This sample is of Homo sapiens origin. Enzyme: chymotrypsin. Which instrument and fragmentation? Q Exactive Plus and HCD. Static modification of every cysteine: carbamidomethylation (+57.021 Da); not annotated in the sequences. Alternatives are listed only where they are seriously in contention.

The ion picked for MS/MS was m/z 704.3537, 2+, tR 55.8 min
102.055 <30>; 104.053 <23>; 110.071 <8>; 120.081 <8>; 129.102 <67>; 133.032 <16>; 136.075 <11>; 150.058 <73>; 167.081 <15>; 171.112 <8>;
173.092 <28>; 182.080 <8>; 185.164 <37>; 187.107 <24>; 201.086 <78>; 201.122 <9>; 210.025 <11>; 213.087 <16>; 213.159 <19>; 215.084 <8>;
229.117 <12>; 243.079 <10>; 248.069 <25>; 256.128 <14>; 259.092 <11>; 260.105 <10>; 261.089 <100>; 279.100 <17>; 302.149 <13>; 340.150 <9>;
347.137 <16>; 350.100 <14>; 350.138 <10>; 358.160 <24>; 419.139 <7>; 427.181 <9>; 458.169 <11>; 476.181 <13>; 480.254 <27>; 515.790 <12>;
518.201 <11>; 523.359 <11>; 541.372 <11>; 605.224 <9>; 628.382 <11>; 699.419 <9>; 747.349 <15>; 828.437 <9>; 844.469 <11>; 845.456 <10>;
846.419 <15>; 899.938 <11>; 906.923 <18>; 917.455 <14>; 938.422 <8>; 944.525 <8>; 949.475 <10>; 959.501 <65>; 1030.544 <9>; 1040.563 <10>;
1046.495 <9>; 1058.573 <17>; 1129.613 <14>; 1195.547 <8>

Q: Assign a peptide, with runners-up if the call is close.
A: VIKTVSSEDVAEM (very strong)

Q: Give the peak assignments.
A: 261.089 y2-H2O | 150.058 y1 | 959.501 b9 | 185.164 a2 | 102.055 imm E | 480.254 b9^2 | 104.053 imm M | 213.159 b2 | 1058.573 b10 | 279.100 y2 | 1129.613 b11 | 844.469 b8 | 523.359 b5-H2O | 541.372 b5 | 350.138 y3 | 1040.563 b10-H2O | 1195.547 y11 | 419.139 SSED internal

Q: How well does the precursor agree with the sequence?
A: The mass error is -2.4 ppm, as the calculated m/z is 704.3554.

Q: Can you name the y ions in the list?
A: y1, y2, y3 and y11.

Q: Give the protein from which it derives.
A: Phosphatidylinositol 5-phosphate 4-kinase type-2 beta (PIP4K2B, P78356), residues 148 to 160.